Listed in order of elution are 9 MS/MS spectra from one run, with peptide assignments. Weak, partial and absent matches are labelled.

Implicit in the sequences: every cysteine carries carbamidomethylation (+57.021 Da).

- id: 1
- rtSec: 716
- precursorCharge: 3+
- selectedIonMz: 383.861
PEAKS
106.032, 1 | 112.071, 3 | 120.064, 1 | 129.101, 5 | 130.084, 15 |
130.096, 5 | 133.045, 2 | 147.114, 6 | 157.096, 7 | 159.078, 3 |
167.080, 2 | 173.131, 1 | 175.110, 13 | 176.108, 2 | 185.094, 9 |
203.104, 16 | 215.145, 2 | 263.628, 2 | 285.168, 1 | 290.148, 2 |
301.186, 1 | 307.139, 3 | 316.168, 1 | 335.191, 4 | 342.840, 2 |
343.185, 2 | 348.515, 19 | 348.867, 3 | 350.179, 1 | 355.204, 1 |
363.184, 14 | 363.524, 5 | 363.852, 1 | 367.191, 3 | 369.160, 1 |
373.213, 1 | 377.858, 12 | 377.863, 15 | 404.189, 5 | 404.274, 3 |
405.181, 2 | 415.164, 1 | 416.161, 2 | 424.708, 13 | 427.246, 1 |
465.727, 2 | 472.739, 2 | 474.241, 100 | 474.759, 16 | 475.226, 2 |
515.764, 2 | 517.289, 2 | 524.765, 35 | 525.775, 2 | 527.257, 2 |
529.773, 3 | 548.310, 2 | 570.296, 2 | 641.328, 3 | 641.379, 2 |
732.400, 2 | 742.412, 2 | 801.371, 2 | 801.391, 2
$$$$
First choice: TTVDRQAACK (85%); alternatively another sequence or form (15%)
Monoisotopic mass: 1148.5608 Da
Explained intensity: 60%
Residues the ladder does not order: R5-A8
Assignments:
129.101: y1-18
130.084: y1-17
133.045: C(cam) immonium
147.114: y1
175.110: a2
185.094: b2-18
203.104: b2
285.168: internal RQ
307.139: y2
350.179: y9^3
367.191: y6^2
377.858: p-18^3
424.708: y7^2
427.246: internal RQAA
465.727: y8-17^2
474.241: y8^2
515.764: y9-18^2
524.765: y9^2

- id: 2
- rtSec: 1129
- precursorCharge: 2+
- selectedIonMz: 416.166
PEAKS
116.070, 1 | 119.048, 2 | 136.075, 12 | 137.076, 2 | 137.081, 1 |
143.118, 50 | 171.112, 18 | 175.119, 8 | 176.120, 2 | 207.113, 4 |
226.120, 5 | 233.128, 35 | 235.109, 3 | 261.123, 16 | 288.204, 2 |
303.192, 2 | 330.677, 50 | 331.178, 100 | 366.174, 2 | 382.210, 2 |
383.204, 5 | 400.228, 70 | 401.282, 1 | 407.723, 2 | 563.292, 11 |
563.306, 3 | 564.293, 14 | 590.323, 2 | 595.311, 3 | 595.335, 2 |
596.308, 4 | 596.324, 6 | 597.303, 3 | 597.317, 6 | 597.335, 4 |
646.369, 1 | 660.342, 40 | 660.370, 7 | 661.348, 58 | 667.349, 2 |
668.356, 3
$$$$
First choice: unidentified

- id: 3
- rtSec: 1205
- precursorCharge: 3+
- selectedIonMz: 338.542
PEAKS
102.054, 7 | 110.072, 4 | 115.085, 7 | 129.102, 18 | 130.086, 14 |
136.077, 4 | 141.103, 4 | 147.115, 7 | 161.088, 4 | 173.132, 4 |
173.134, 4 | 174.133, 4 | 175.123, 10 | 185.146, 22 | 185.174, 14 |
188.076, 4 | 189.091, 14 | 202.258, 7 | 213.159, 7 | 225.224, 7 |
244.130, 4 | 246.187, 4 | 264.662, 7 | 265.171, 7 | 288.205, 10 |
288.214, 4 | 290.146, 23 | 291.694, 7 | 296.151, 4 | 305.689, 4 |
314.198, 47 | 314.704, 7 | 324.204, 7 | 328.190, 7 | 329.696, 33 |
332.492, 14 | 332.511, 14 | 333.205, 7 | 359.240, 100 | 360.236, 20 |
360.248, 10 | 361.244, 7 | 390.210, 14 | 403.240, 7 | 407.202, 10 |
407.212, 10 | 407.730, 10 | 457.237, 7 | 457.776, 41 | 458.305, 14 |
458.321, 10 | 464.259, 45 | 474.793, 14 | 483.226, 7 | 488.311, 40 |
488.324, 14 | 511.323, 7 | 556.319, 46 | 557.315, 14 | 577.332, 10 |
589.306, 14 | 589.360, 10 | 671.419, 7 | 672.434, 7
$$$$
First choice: VDKNVVALR (90%)
Monoisotopic mass: 1012.6029 Da
Explained intensity: 31%
Residues the ladder does not order: D2-K3
Assignments:
175.123: y1
288.205: y2
328.190: b6^2
359.240: y3
360.248: y3+i
457.237: b4
457.776: y8^2
458.305: y4
556.319: b5
557.315: b5+i
671.419: y6

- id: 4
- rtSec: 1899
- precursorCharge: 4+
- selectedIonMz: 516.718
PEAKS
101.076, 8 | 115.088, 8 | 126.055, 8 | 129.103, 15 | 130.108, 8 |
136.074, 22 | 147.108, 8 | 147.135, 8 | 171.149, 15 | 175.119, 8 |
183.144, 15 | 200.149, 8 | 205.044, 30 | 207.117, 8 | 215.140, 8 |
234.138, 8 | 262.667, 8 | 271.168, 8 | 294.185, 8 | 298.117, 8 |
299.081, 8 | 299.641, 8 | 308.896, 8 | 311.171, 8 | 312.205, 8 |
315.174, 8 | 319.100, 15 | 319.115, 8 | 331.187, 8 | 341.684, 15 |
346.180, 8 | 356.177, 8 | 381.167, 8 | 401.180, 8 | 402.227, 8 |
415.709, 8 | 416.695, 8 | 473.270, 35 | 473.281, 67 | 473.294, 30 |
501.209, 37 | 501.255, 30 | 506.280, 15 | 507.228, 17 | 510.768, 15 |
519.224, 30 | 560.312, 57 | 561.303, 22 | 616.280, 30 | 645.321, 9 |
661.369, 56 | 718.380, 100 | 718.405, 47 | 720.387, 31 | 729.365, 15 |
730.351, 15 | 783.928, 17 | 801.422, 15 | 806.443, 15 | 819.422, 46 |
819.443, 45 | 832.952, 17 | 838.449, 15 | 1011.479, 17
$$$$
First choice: no reliable match

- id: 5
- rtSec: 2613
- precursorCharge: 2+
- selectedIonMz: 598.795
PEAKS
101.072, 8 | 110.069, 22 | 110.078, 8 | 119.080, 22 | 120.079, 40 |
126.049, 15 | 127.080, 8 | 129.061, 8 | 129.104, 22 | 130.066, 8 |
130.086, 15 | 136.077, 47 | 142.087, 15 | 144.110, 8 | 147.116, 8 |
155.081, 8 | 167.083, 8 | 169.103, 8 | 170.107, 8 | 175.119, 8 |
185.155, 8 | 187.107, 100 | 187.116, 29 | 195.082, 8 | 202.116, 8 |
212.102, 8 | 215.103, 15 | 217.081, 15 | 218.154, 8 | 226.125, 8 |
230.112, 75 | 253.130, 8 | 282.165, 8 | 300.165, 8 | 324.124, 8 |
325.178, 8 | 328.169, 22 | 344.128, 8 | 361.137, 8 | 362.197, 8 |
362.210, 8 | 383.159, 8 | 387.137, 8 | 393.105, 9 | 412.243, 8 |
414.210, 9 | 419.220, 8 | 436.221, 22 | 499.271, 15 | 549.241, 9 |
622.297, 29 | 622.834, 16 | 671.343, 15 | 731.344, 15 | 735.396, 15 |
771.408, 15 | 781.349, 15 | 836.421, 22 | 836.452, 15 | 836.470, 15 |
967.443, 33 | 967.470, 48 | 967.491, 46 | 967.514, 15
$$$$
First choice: TQMTLWSMAK (98%)
Monoisotopic mass: 1195.5730 Da
Explained intensity: 27%
Residues the ladder does not order: T1-Q2, S7-M8
Assignments:
101.072: Q immonium
129.104: y1-18
130.086: y1-17
147.116: y1
202.116: a2
212.102: b2-18
218.154: y2
230.112: b2
344.128: b3-17
436.221: y4
622.297: y5
735.396: y6
836.421: y7
967.470: y8

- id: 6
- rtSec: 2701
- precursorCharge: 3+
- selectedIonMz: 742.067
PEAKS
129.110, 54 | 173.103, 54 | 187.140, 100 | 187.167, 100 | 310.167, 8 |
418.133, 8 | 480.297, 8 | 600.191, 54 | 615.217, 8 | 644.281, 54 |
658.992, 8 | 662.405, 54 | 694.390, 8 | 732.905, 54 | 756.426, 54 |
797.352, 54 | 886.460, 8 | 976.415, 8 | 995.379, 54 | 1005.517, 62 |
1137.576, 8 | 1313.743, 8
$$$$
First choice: no reliable match

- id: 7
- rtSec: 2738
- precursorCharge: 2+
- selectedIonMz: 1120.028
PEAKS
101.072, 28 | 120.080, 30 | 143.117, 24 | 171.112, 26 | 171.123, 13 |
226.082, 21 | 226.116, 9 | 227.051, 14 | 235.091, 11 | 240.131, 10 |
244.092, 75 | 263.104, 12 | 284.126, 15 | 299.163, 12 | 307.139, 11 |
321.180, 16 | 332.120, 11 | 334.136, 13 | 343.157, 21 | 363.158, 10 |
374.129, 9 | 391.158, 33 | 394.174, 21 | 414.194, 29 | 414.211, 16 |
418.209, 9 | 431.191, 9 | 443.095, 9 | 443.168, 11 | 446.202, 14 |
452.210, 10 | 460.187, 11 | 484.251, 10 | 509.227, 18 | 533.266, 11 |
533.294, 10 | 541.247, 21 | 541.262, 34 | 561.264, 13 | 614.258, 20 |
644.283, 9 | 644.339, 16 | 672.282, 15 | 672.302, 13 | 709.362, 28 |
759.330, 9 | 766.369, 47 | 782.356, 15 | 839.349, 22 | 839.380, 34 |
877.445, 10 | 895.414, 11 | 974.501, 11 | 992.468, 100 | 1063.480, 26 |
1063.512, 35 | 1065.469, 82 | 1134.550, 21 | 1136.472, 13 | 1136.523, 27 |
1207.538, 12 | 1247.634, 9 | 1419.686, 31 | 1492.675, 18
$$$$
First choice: unknown

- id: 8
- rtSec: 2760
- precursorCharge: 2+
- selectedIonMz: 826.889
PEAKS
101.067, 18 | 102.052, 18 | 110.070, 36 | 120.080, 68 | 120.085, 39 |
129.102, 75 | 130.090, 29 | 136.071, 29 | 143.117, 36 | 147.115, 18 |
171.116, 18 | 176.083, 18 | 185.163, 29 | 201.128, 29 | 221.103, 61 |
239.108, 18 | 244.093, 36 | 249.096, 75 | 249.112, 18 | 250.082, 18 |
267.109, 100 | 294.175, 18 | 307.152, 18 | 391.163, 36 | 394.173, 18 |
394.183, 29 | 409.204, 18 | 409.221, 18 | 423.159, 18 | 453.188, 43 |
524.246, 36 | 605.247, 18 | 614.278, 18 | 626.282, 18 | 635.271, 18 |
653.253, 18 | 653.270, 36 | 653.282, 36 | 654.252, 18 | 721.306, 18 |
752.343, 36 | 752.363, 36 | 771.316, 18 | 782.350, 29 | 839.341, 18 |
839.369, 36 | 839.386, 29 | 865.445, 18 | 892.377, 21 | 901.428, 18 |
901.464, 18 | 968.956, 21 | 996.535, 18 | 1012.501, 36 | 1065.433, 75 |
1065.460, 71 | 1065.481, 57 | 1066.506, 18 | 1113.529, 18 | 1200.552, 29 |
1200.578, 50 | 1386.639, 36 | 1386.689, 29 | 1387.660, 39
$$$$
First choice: EHWSTFIVEDDFK (99%)
Monoisotopic mass: 1651.7518 Da
Explained intensity: 43%
Residues the ladder does not order: E1-H2
Assignments:
102.052: a1
110.070: H immonium
120.080: F immonium
129.102: y1-18
130.090: y1-17
147.115: y1
239.108: a2
249.096: b2-18
267.109: b2
294.175: y2
409.204: y3
453.188: b3
524.246: y4
635.271: y5-18
653.282: y5
752.343: y6
865.445: y7
901.428: b7
1012.501: y8
1113.529: y9
1200.578: y10
1386.639: y11
1387.660: y11+i

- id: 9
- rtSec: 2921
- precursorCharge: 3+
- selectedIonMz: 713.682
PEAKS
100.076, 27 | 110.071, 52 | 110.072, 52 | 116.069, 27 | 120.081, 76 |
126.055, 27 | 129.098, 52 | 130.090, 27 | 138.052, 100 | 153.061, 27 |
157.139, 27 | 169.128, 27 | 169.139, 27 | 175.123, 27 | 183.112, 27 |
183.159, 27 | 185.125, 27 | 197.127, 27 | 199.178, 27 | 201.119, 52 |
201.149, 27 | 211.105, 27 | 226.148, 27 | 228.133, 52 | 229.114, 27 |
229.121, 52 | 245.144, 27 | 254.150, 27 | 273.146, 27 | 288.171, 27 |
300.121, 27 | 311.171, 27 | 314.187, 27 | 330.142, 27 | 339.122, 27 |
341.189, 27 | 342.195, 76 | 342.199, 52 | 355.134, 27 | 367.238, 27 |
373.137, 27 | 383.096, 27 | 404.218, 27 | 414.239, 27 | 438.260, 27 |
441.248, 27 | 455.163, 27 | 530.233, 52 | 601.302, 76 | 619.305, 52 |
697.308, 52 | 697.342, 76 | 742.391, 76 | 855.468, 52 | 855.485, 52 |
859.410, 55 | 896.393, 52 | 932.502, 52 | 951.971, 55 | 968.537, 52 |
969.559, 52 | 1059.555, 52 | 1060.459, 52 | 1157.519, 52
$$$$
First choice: none found

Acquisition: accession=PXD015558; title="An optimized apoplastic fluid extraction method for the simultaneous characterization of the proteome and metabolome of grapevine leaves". This sample is of Vitis vinifera origin. The study optimises a vacuum-infiltration-centrifugation method to extract apoplastic fluid from grapevine leaves for simultaneous proteome and metabolome profiling. Two cultivars, Trincadeira and Regent, were sampled from clonal plants. Proteins were fractionated by 1D gel and digested in-gel. Apoplastic fluid from vacuum-infiltrated leaves; proteins precipitated with ammonium acetate in methanol, separated by 1D gel into two fractions, in-gel trypsin digestion; nanoLC425 Eksigent coupled to a TripleTOF 6600, search against NCBI Vitis vinifera. Experimental condition: material: leaf apoplastic fluid; extract: apoplastic proteins, methanol/ammonium acetate precipitated, in-gel trypsin digest. The sample was digested using trypsin. The spectra were recorded on TripleTOF 6600.